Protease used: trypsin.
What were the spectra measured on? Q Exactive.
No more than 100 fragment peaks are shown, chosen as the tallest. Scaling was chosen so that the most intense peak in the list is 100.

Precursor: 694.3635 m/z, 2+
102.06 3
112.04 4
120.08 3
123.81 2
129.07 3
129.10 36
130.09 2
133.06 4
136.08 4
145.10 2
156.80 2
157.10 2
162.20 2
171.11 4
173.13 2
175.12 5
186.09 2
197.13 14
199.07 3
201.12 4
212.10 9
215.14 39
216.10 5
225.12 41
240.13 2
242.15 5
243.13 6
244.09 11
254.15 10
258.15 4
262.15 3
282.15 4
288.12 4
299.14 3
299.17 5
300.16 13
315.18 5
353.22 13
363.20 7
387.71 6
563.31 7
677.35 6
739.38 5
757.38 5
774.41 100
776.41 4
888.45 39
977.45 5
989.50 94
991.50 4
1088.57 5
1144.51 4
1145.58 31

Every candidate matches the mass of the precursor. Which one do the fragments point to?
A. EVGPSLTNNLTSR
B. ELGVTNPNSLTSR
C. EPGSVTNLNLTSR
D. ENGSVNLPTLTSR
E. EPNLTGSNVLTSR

B, peptide ELGVTNPNSLTSR. Matched b and y ions by option: 3 for A, 13 for B, 3 for C, 4 for D and 3 for E.

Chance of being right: 99%
Fragment ions:
ion	m/z
y1	175.12
y2	262.15
y3	363.20
y5	563.31
y6	677.35
y7	774.41
y7²⁺	387.71
y8	888.45
y9	989.50
y10	1088.57
y11	1145.58
b2	243.13
b3	300.16
y7-NH3	757.38
b2-H2O	225.12
b3-H2O	282.15
a1	102.06
a2	215.14
GV-CO internal	129.10
GV internal	157.10
LG internal	171.11
VT-CO internal	173.13
VT internal	201.12
NP internal	212.10
TN internal	216.10
GVT-H2O internal	240.13
GVT internal	258.15